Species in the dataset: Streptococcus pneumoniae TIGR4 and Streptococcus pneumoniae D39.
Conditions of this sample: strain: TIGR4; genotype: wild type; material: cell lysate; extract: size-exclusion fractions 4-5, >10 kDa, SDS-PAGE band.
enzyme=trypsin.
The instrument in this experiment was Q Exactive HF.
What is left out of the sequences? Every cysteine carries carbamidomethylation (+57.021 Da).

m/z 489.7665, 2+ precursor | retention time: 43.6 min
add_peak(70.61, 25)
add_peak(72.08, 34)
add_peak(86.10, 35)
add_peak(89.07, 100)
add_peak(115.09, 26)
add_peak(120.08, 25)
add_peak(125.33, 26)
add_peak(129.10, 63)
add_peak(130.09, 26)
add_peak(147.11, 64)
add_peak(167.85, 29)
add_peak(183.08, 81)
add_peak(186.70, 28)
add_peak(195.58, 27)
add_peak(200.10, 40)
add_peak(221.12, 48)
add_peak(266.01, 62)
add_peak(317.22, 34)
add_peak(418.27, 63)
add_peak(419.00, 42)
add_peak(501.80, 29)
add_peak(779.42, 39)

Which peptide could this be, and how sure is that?
AQDFVTGLK
Confidence: 90%
Runners-up: AQDFVTGIK - 10%
The I/L forms fit the peaks equally well.

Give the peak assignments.
| m/z | ion |
|---|---|
| 72.08 | imm. V |
| 86.10 | imm. L/I |
| 120.08 | imm. F |
| 129.10 | y1-H2O+ |
| 130.09 | y1-NH3+ |
| 147.11 | y1+ |
| 183.08 | b2-NH3+ |
| 200.10 | b2+ |
| 317.22 | y3+ |
| 418.27 | y4+ |
| 779.42 | y7+ |

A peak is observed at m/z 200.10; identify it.
mz=200.10; ion=b2+; description=the first 2 residues (AQ), charge 1+

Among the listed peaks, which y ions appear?
y1, y3, y4 and y7.

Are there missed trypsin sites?
None present.